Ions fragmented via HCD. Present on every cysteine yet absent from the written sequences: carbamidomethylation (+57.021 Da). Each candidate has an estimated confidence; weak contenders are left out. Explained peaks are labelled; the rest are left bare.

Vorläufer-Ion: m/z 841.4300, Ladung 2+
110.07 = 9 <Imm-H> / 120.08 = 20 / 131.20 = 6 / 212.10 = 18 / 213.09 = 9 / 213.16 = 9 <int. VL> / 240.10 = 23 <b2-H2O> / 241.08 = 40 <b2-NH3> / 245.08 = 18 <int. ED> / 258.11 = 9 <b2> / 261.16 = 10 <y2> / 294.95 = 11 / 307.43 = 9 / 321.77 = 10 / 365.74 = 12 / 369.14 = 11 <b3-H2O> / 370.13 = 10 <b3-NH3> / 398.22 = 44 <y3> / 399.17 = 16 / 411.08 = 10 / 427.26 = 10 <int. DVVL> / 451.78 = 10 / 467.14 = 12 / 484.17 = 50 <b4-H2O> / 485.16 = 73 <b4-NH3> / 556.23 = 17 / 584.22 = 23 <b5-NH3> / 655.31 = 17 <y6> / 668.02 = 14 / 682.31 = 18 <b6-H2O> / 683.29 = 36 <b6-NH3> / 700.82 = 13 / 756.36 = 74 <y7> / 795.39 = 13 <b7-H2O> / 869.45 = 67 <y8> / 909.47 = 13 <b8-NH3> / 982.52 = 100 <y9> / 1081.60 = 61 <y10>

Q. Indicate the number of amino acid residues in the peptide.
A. Residue count: 15.

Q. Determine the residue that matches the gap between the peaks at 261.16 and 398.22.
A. Gap of 137.06 observed, consistent with residue mass 137.06 for histidine (H).

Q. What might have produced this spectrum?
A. QEEDVVLLTAGEHNK
Confidence: confident, 99%

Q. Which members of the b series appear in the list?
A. b2.

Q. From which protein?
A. Aspartate--tRNA ligase, mitochondrial (DARS2, Q6PI48), residues 433 to 447.